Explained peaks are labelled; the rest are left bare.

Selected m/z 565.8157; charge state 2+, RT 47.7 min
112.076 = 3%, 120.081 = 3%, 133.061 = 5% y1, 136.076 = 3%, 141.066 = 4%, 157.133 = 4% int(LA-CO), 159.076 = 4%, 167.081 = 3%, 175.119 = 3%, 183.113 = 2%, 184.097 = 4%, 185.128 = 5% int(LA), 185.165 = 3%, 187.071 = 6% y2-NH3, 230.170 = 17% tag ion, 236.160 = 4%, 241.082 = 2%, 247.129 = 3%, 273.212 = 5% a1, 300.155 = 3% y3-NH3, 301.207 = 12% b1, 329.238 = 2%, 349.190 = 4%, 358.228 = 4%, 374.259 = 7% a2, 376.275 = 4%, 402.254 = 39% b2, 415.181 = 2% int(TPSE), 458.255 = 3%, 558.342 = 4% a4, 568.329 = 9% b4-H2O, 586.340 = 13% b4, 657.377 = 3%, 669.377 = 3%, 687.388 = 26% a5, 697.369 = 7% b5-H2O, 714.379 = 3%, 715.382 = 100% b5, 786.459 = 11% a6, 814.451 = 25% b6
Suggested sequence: (+229.16)-ATPSEVLAN, probability 0.99
Modified residues: a TMT 6/10/11-plex tag on the N-terminus; Molecular formula: C46[13C]4H84N11[15N]O17; Error: -1.2 ppm; Explained intensity: 82%; Backbone bonds with an ion: 6 of 8; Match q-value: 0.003

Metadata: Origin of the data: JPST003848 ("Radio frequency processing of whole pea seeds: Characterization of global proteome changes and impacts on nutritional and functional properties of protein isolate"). The sample was taken from Lathyrus oleraceus subsp. oleraceus. Protein isolate from pea seeds, TMT labelling, fractionation into 8 fractions per plex, LC-MS/MS on Q Exactive. The sample: material: seed protein isolate. Protein cleavage by trypsin. Precursors were fragmented using HCD; instrument: Q Exactive.